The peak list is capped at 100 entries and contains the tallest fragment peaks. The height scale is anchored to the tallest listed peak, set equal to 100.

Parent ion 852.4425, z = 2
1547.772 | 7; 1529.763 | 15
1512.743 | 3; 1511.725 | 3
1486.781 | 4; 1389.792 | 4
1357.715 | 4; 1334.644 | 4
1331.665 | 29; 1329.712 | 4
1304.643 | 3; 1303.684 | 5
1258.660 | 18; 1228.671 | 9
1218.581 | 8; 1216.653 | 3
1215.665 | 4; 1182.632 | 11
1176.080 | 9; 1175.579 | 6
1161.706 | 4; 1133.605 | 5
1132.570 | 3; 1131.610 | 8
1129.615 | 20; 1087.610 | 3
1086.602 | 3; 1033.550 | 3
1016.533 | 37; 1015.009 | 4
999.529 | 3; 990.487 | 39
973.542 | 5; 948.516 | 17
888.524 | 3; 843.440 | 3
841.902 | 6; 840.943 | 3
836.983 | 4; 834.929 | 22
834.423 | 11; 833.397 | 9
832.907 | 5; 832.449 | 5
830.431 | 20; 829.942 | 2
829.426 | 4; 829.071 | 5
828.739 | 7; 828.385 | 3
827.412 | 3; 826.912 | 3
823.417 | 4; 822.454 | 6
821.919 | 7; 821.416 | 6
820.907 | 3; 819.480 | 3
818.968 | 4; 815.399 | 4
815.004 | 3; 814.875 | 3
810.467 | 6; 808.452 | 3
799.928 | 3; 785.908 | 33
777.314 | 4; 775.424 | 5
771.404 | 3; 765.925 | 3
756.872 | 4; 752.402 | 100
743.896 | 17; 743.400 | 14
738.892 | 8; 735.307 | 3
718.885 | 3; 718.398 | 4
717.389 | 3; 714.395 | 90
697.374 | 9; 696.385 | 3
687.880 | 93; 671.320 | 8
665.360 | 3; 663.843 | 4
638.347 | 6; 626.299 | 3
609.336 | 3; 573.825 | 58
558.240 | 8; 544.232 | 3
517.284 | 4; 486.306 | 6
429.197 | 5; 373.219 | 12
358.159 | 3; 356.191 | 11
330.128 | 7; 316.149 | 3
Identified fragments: 373.219 y3 +PTR | 486.306 y4 +L | 714.395 y6 +PM | 1033.550 y8 +YR | 517.284 y8^2+ | 573.825 y9^2+ +I | 638.347 y10^2+ +E | 687.880 y11^2+ +V | 752.402 y12^2+ +E | 330.128 b3 +AEE | 429.197 b4 +V | 558.240 b5 +E | 671.320 b6 +I | 990.487 b8 +YR | 1218.581 b10 +PM | 1331.665 b11 +L | 1529.763 b13 +PT | 356.191 y3-NH3 | 696.385 y6-H2O | 697.374 y6-NH3 | 1016.533 y8-NH3 | 1129.615 y9-NH3 | 1258.660 y10-NH3 | 1486.781 y12-NH3 | 743.400 y12-H2O^2+ | 1512.743 b13-NH3 | 756.872 b13-NH3^2+ | 843.440 precursor-H2O^2+ | 358.159 int. EEV | 743.896 y12-H2O^2+ iso1
Assignment: AEEVEIYRPMLPTR
Conf.: 99%
Not ruled out: none close
Molecular formula: C75H122N20O23S
Error: -0.5 ppm
Intensity explained: 62%
Bonds covered: 9 of 13
Neutral mass: 1702.870 Da

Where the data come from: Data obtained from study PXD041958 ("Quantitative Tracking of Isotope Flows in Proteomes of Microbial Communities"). Proteolysis was carried out with trypsin. Precursors were fragmented using CID; instrument: LTQ Orbitrap Velos.